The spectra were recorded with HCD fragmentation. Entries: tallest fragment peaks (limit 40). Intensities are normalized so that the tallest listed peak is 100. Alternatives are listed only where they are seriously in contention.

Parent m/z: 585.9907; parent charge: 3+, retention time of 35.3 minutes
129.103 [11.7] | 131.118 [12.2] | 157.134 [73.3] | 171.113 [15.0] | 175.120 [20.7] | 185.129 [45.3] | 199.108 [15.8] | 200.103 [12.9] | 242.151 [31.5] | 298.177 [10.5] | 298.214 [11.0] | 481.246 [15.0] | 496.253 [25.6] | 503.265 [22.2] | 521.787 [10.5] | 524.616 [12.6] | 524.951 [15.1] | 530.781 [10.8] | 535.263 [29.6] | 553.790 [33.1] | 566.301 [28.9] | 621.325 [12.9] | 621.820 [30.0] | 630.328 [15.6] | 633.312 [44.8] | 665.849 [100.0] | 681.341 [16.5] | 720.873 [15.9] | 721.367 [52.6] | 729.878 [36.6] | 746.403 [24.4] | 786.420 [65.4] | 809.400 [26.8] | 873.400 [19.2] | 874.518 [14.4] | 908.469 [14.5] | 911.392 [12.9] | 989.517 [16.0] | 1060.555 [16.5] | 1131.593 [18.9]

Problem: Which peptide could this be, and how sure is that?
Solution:
  AILQAQAADKIHSSFR	0.99

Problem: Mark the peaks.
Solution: y1 175.120, y4 496.253, y5 633.312, y6 746.403, y8 989.517, y9 1060.555, y9++ 530.781, y10 1131.593, y10++ 566.301, y11++ 630.328, y12++ 665.849, y13++ 729.878, y14++ 786.420, y14+++ 524.616, b2 185.129, b3 298.214, y11-H2O++ 621.325, y11-NH3++ 621.820, y13-H2O++ 720.873, y13-NH3++ 721.367, a2 157.134, int(QA) 200.103, int(LQ) 242.151, y14+++ isotope 524.951